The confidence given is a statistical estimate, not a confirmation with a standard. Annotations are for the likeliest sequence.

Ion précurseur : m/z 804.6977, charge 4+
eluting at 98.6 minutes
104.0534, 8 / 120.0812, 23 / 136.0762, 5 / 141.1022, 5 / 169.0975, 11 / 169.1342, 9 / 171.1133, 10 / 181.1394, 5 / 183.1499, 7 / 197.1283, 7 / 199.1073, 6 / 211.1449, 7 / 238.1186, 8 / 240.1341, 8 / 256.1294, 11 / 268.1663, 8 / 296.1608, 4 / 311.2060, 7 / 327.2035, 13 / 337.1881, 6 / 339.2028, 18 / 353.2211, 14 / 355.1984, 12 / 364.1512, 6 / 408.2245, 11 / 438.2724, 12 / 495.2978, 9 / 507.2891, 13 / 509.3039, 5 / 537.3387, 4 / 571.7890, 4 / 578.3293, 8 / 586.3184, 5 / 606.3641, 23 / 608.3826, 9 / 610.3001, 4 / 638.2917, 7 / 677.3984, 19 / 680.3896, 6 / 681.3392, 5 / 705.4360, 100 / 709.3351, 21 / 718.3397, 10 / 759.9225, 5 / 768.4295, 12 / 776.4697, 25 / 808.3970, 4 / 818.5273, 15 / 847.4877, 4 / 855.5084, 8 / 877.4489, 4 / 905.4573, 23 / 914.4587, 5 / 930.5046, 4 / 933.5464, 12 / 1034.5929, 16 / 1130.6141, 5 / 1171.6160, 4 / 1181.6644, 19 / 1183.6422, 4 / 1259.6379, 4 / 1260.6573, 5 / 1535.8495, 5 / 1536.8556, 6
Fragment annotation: 705.4360 is y6, 776.4697 is b9, 120.0812 is imm. F, 1181.6644 is y10, 677.3984 is b8, 339.2028 is b4, 1034.5929 is y9, 818.5273 is y7, 353.2211 is y6^2, 507.2891 is b6, 355.1984 is internal-VPTG, 768.4295 is y14^2, 438.2724 is internal-PAAVV, 933.5464 is y8, 408.2245 is internal-PAPAA, 169.0975 is internal-AP, 256.1294 is internal-PTG, 171.1133 is b2, 169.1342 is internal-VP-CO, 608.3826 is y5, 495.2978 is y4, 238.1186 is internal-PTG-H2O, 855.5084 is b10-H2O, 578.3293 is b7, 268.1663 is b3, 240.1341 is internal-APA, 104.0534 is imm. M, 311.2060 is a4, 183.1499 is internal-IP-CO, 211.1449 is internal-IP, 197.1283 is internal-VP, 337.1881 is internal-APAP, 1536.8556 is y14 M+1, 199.1073 is internal-PT, 364.1512 is internal-FTD, 1535.8495 is y14, 141.1022 is internal-AP-CO, 181.1394 is y1, 759.9225 is y14-NH3^2, 296.1608 is internal-PPT
Suggested sequence: VAPAPAAVVPPTGPGMAPVPTGVFTDIPISNIR(+6)
Estimated confidence: 99%
Modifications: a heavy SILAC label on R33 | Calculated monoisotopic mass: 3214.7520 Da | Intensity explained: 74% | Cleavages seen: 16 of 32 | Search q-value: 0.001 | Neutral mass: 3214.762 Da | Order taken from the database: V1-A2, P5-A6, P10-V19, P20-V23, S30-I32

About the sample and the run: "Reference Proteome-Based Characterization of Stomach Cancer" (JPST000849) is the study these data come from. Taxon: Homo sapiens. Enzymatic digestion was performed using trypsin. Data were collected with HCD fragmentation on Q Exactive.